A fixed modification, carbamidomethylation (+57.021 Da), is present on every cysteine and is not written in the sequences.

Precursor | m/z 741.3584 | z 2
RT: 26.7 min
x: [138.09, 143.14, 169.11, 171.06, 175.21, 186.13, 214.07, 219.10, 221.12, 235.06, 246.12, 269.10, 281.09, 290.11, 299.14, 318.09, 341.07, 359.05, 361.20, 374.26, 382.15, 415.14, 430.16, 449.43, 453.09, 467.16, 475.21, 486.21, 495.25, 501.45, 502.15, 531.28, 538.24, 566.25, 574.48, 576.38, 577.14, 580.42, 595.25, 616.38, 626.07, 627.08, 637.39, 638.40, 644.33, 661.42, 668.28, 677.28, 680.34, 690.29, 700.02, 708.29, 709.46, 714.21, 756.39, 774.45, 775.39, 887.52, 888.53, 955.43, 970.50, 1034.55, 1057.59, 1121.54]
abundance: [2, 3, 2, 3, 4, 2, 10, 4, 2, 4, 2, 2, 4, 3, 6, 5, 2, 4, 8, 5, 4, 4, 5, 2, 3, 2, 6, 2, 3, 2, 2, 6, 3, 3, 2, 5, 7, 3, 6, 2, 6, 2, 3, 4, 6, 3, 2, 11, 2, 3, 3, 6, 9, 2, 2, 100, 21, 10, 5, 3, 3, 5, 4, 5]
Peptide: AAAM[Oxidation]SM[Oxidation]IPTTTGAAR 99%
Chemical formula: C59H104N18O22S2 | Monoisotopic mass: 1480.7014 Da | Precursor mass error: +0.6 ppm | Matched intensity: 62% | Backbone bonds with an ion: 12 of 14 | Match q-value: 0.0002 | Observed mass: 1480.702 Da | Residues whose order the peaks leave open: G12-A13
Annotation: 143.14 -> b2, 175.21 -> y1, 186.13 -> a3, 214.07 -> b3, 246.12 -> y2, 361.20 -> b4, 374.26 -> y4, 430.16 -> b5-H2O, 475.21 -> y5, 576.38 -> y6, 577.14 -> b6-H2O, 595.25 -> b6, 677.28 -> y7, 680.34 -> a7, 690.29 -> b7-H2O, 708.29 -> b7, 756.39 -> y8-H2O, 774.45 -> y8, 775.39 -> y8 isotope, 887.52 -> y9, 1034.55 -> y10, 1121.54 -> y11

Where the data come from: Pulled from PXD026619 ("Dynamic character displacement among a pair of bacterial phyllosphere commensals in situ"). The study covers Rhizobium sp. Leaf68 and Sphingomonas sp. Leaf257. Proteins were subjected to digestion with trypsin. Setup: Orbitrap Fusion, HCD. Fragment m/z values are accurate only to about 0.5.